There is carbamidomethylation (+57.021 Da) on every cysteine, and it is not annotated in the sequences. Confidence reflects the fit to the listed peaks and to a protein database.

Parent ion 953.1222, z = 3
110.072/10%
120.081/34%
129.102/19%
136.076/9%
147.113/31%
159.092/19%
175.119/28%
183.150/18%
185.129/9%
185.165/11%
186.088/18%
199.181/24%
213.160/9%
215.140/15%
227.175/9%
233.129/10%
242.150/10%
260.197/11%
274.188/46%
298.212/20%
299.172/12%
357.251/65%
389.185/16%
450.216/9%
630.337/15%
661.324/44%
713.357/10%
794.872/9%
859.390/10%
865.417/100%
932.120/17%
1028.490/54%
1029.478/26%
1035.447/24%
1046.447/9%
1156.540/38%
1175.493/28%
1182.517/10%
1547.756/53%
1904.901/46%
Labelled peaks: y8+ = 865.417; y9+ = 1028.490; y2+ = 274.188; y6+ = 661.324; y10+ = 1156.540; imm F = 120.081; y1+ = 175.119; b11+ = 1175.493; y19++ = 1029.478; int GQ = 186.088; int GLSM = 389.185; int LQ = 242.150; b7+ = 713.357; b10+ = 1046.447; int AL = 185.129; b16++ = 794.872; imm Y = 136.076
Best candidate: ARGEEGLSMDEISAAALQYGFSGQDVR
Confidence: 0.90
Molecular formula: C120H189N35O44S
Bond coverage: 11 of 26
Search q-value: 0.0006
From protein: Replication Factor A 28 kDa subunit, putative (Tb05.1P6.900, Q57ZN9)
Taxon: Trypanosoma brucei
Residues whose order the peaks leave open: A1-L7, M9-D10, I12-A16, G20-F21, S22-D25

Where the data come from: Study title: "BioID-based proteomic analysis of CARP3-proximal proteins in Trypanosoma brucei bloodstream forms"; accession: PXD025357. The sample derives from Trypanosoma brucei. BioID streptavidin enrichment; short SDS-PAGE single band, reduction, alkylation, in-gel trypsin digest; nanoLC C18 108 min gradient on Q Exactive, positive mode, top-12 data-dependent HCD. The sample: material: cells; time: bloodstream form. Peptides were produced with trypsin as the protease. The data come from Q Exactive. Multiply charged fragments may be listed at their singly charged m/z, since the data were charge-deconvoluted.